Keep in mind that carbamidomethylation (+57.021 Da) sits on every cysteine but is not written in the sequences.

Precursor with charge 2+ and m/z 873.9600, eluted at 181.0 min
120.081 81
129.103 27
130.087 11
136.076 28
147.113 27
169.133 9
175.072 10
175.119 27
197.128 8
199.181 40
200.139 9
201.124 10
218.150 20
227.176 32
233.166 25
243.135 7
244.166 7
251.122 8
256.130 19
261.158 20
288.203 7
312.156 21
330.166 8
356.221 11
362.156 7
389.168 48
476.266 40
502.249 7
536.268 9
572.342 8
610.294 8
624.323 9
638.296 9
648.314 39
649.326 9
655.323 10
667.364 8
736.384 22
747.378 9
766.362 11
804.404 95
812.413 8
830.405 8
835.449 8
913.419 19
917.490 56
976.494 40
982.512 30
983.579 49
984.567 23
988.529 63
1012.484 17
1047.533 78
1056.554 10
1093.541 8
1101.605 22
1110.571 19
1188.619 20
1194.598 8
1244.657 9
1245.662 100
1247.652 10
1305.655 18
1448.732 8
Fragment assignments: 175.119 = y1+ +R | 288.203 = y2+ +I | 476.266 = y4+ +GM | 648.314 = y6+ +GD | 747.378 = y7+ +V | 804.404 = y8+ +G | 917.490 = y9+ +I | 988.529 = y10+ +A | 1101.605 = y11+ +L | 1245.662 = y13+ +GS | 175.072 = b2+ +SS | 389.168 = b4+ +VD | 502.249 = b5+ +I | 256.130 = b3-H2O+ | 812.413 = b9-H2O+ | 982.512 = b11-H2O+ | 201.124 = int SL
Peptide: SSVDIGSLAIGVGDGMIR (99%)
Elemental formula: C73H127N21O26S
Error: +4.2 ppm
Intensity explained: 41%
Observed mass: 1745.905 Da
Residues whose order the peaks leave open: V3-D4, G6-S7, G13-D14, G15-M16

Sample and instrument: The sample was prepared from Homo sapiens. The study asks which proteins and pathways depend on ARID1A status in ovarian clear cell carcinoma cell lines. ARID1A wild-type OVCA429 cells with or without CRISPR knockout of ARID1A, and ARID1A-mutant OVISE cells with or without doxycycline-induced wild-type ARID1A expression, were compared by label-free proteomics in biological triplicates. Conditions of this sample: strain: OVISE; material: cultured cells; genotype: ARID1A mutant with tet-inducible wild-type ARID1A; treatment: doxycycline (ARID1A induction); dose: 1 µg/ml; time: 96 h; medium: RPMI 1640 with 10% fetal calf serum. Fragmentation technique: HCD.